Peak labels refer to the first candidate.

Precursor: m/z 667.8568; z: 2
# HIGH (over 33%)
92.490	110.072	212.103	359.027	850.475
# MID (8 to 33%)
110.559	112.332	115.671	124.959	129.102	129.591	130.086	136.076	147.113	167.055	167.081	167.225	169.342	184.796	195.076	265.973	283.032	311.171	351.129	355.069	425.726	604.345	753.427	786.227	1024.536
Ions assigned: y1 +K (147.113); y7 (753.427); y8 +P (850.475); y10 +SS (1024.536); b2 +PN (212.103); b3 +V (311.171); y1-H2O (129.102); y1-NH3 (130.086); b2-NH3 (195.076)
Candidate sequences: {"PNVSSPPPNLANK": "90%"}
Modifications: none
Molecular formula: C58H95N17O19
Bond coverage: 5 of 12
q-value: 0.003
Organism: Sparus aurata
Precursor neutral mass: 1333.699 Da

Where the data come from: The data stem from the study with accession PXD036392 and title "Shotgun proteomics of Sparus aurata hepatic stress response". The biological material was derived from Sparus aurata. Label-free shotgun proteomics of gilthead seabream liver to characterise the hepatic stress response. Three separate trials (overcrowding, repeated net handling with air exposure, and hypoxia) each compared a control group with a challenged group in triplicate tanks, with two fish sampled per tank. Liver proteins extracted in urea/thiourea/CHAPS, cleaned up, SP3 digestion with Trypsin/LysC; 500 ng peptides on nanoLC (50 cm C18 EASY-Spray) coupled to Q Exactive, positive-mode DDA top-10 HCD, label-free. The sample: material: liver; trial: hypoxia; time: 48 h. The protein sample was treated with trypsin for digestion. Instrument | Q Exactive.